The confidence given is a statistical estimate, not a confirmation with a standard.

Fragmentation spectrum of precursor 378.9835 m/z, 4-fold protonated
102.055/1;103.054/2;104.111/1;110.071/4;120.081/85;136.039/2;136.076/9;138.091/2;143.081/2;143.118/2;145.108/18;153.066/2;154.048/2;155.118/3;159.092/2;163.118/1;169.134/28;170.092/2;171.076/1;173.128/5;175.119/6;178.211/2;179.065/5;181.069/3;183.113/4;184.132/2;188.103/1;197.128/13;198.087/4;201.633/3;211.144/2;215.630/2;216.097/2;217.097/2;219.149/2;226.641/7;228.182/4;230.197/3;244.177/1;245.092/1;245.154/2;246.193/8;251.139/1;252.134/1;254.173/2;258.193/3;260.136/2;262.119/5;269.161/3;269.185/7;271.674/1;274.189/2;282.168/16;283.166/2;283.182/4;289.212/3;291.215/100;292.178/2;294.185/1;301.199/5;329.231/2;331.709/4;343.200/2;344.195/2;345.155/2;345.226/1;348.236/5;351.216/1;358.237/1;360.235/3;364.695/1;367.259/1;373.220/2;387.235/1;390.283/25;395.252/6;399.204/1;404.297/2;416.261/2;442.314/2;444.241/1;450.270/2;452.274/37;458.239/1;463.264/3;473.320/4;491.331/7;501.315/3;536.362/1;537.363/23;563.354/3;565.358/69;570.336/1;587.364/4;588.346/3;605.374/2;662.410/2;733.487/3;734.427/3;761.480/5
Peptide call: [iTRAQ4plex]-HLGLPVFNTVK[iTRAQ4plex] (0.99)
Molecular formula: C66[13C]6H117N17[15N]2O16
Monoisotopic mass: 1511.9068 Da
Error: -1.2 ppm
Backbone bonds with an ion: 10 of 10
From protein: Succinate--CoA ligase [ADP/GDP-forming] subunit alpha, mitochondrial (Suclg1, Q9WUM5)
Species: Mus musculus
Precursor neutral mass: 1511.905 Da
Interpreted peaks: 291.215 y_1, 390.283 y_2, 491.331 y_3, 605.374 y_4, 282.168 b_1, 395.252 b_2, 452.274 b_3, 226.641 b_3++, 565.358 b_4, 283.182 b_4++, 662.410 b_5, 331.709 b_5++, 761.480 b_6, 274.189 y_1-NH3, 473.320 y_3-H2O, 587.364 y_4-H2O, 588.346 y_4-NH3, 294.185 y_4-H2O++, 734.427 y_5-H2O, 254.173 a_1, 367.259 a_2, 537.363 a_4, 733.487 a_6, 169.134 int. PV-CO, 188.103 int. NT-CO, 197.128 int. PV, 198.087 int. NT-H2O, 211.144 int. LP, 216.097 int. NT, 262.119 int. FN, 344.195 int. PVF, 458.239 int. PVFN, 110.071 immonium H, 120.081 immonium F, 145.108 cleaved tag

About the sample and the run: In terms of species, the sample is from Mus musculus. Recorded for this sample: material: sperm; itraq mix: Cmtm4 knockout and wild type. The sample was digested using trypsin. Instrument used: Q Exactive.